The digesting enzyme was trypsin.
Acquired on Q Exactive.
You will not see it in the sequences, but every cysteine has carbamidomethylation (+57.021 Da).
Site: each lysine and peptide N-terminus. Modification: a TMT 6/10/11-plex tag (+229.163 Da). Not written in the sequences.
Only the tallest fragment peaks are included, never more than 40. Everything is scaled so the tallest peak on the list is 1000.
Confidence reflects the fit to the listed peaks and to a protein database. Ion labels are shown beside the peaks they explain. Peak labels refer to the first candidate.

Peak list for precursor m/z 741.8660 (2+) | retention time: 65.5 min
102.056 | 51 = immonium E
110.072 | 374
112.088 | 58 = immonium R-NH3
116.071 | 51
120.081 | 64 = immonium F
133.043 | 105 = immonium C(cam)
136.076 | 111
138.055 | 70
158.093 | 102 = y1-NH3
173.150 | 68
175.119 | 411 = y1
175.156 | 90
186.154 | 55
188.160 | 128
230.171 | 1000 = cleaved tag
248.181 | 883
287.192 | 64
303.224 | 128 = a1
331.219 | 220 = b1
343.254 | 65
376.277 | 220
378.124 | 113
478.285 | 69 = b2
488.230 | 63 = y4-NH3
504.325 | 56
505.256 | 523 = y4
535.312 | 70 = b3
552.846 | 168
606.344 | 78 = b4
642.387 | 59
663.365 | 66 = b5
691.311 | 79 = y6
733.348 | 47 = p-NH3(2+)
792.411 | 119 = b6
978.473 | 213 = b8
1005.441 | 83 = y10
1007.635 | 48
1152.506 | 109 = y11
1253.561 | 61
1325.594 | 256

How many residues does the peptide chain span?
Number of residues: 12.

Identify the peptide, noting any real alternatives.
TFGAGEADCGLR
Confidence: 0.99
Other possibilities: -

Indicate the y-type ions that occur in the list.
y1, y4, y6, y10 and y11.

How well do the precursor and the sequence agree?
Calculated m/z 741.8641 implies an error of +2.6 ppm.